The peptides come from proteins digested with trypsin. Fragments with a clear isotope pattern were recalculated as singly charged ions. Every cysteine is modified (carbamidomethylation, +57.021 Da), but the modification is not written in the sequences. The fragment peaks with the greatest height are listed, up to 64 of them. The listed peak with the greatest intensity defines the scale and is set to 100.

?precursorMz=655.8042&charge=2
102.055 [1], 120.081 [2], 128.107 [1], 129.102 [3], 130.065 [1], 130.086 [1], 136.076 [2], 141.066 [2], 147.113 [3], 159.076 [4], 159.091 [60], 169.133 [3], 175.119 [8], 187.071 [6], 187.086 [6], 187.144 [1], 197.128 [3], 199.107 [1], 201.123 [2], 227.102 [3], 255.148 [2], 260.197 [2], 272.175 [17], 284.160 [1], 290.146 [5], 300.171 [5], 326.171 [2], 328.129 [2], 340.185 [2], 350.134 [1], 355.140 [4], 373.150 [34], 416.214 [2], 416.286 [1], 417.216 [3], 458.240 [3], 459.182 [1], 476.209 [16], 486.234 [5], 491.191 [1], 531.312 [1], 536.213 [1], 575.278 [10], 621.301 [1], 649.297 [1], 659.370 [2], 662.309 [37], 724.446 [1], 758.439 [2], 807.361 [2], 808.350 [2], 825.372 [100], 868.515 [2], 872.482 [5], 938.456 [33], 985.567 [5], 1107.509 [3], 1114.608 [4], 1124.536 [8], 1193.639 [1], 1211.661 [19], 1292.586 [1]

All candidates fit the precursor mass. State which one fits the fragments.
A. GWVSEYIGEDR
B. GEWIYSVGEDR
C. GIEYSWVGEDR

Result: B, GEWIYSVGEDR. b and y ions matched to peaks: 3 for A, 12 for B and 4 for C.

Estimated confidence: secure, 99%
Fragment assignments: y1 175.12; y2 290.15; y4 476.21; y5 575.28; y6 662.31; y7 825.37; y8 938.46; y9 1124.54; b2 187.07; b3 373.15; b4 486.23; b5 649.30; y4-NH3 459.18; y7-H2O 807.36; y7-NH3 808.35; y9-NH3 1107.51; b3-H2O 355.14; a2 159.08; a4 458.24; a5 621.30; internal-WI-CO 272.18; internal-WI 300.17; imm E 102.06; imm Y 136.08; imm W 159.09